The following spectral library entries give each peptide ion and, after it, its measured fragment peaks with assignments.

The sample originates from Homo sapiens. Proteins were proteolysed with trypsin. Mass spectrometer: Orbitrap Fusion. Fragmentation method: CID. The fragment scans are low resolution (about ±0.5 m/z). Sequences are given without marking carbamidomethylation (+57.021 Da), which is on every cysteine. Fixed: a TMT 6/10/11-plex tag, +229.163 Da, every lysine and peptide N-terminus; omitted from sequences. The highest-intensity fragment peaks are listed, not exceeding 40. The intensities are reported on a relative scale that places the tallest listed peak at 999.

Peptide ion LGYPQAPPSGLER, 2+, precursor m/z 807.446
mz: 315.2, int: 77 a1 | mz: 343.3, int: 141 b1 | mz: 400.3, int: 235 b2 | mz: 535.4, int: 390 a3 | mz: 562.4, int: 46
mz: 563.4, int: 594 b3 | mz: 564.3, int: 71 b3 isotope | mz: 695.4, int: 59 | mz: 738.5, int: 94 | mz: 755.4, int: 464 y7
mz: 756.4, int: 102 y7 isotope | mz: 775.6, int: 202 | mz: 776.6, int: 44 | mz: 780.2, int: 47 | mz: 785.6, int: 47
mz: 786.6, int: 55 | mz: 788.6, int: 223 b5 | mz: 789.5, int: 118 b5 isotope | mz: 790.4, int: 39 | mz: 791.6, int: 53
mz: 797.8, int: 39 | mz: 798.7, int: 183 parent-H2O²⁺ | mz: 826.5, int: 101 y8 | mz: 831.6, int: 123 a6 | mz: 835.8, int: 68
mz: 859.5, int: 441 b6 | mz: 860.5, int: 102 b6 isotope | mz: 954.5, int: 53 y9 | mz: 987.2, int: 53 | mz: 1051.6, int: 999 y10
mz: 1052.6, int: 251 y10 isotope | mz: 1214.6, int: 72 y11 | mz: 1271.6, int: 241 y12 | mz: 1272.6, int: 71 y12 isotope | mz: 1384.8, int: 56
mz: 1439.8, int: 100 b12 | mz: 1455.8, int: 52 | mz: 1456.8, int: 135 | mz: 1457.8, int: 105 | mz: 1458.8, int: 59
Confidence: 99%

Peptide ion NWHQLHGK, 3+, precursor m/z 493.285
mz: 230.2, int: 110 | mz: 285.7, int: 419 y3²⁺ | mz: 320.3, int: 102 | mz: 324.8, int: 93 | mz: 334.3, int: 92 b3²⁺
mz: 342.5, int: 210 y4²⁺ | mz: 376.3, int: 119 y1 | mz: 384.2, int: 121 | mz: 397.6, int: 204 | mz: 398.3, int: 999 b4²⁺
mz: 399.2, int: 83 | mz: 432.3, int: 85 | mz: 433.3, int: 774 y2 | mz: 434.3, int: 107 y2 isotope | mz: 440.8, int: 122
mz: 454.9, int: 350 b5²⁺ | mz: 461.1, int: 205 | mz: 466.9, int: 113 | mz: 472.3, int: 142 | mz: 473.3, int: 106
mz: 475.2, int: 137 | mz: 476.8, int: 147 | mz: 478.4, int: 119 | mz: 481.6, int: 167 | mz: 482.6, int: 100
mz: 483.9, int: 148 | mz: 484.8, int: 112 | mz: 487.1, int: 185 | mz: 487.7, int: 452 | mz: 509.4, int: 219
mz: 523.2, int: 130 b6²⁺ | mz: 570.4, int: 557 y3 | mz: 571.3, int: 142 y3 isotope | mz: 660.6, int: 238 | mz: 661.6, int: 153
mz: 667.3, int: 250 b3 | mz: 668.4, int: 91 b3 isotope | mz: 683.5, int: 134 y4 | mz: 795.4, int: 133 b4 | mz: 908.5, int: 167 b5
Confidence: 99%

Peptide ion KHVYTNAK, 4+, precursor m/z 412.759
mz: 230.1, int: 115 | mz: 320.3, int: 173 | mz: 329.6, int: 201 | mz: 331.7, int: 142 y4²⁺ | mz: 357.4, int: 218
mz: 363.0, int: 392 b2²⁺ | mz: 367.4, int: 83 | mz: 376.3, int: 418 y1 | mz: 377.2, int: 115 y1 isotope | mz: 385.7, int: 166
mz: 386.6, int: 157 | mz: 391.3, int: 198 | mz: 392.3, int: 141 | mz: 395.2, int: 381 | mz: 396.5, int: 180
mz: 397.5, int: 268 | mz: 398.3, int: 156 | mz: 399.2, int: 82 | mz: 401.3, int: 319 b6³⁺ | mz: 402.1, int: 72
mz: 403.1, int: 124 | mz: 404.1, int: 999 | mz: 405.1, int: 180 | mz: 406.3, int: 183 | mz: 407.3, int: 139
mz: 425.0, int: 267 | mz: 447.3, int: 197 y2 | mz: 468.8, int: 78 | mz: 477.0, int: 216 | mz: 493.7, int: 328 b4²⁺
mz: 494.5, int: 122 | mz: 503.3, int: 83 | mz: 507.1, int: 208 | mz: 539.7, int: 201 | mz: 540.6, int: 175
mz: 541.3, int: 127 | mz: 544.3, int: 188 b5²⁺ or y3-NH3 | mz: 561.4, int: 82 y3 | mz: 601.6, int: 151 b6²⁺ | mz: 645.4, int: 82
Confidence: 95%